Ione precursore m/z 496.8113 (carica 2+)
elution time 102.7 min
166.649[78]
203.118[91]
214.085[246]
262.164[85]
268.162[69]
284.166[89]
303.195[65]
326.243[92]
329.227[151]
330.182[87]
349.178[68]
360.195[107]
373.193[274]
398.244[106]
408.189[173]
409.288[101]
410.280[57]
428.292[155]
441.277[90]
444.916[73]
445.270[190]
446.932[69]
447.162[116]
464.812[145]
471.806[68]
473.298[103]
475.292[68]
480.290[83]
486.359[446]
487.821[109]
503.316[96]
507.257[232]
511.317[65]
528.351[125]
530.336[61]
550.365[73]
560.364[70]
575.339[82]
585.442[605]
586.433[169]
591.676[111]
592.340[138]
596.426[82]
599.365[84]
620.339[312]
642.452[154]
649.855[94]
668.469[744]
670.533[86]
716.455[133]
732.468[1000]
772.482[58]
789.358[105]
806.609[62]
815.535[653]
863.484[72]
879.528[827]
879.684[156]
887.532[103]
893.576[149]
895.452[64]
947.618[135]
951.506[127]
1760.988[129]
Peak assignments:
mz,ion
408.189,b3
464.812,parent-CH4SO 2+
486.359,y4
507.257,b4
620.339,b5
732.468,y6
879.528,y7
Top candidate: LFM(+15.99)VLLLK - very strong
Mods: oxidation on M3 | Chemical formula: C49H85N9O10S | Source protein: Chloride intracellular channel protein 3 (CLIC3, O95833) | Species: Homo sapiens | Stretches of unproven order: L6-K8

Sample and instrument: The specimen is from Homo sapiens. The sample: material: esophageal biopsy. Digested with trypsin. The experiment used timsTOF Pro 2 as its mass spectrometer.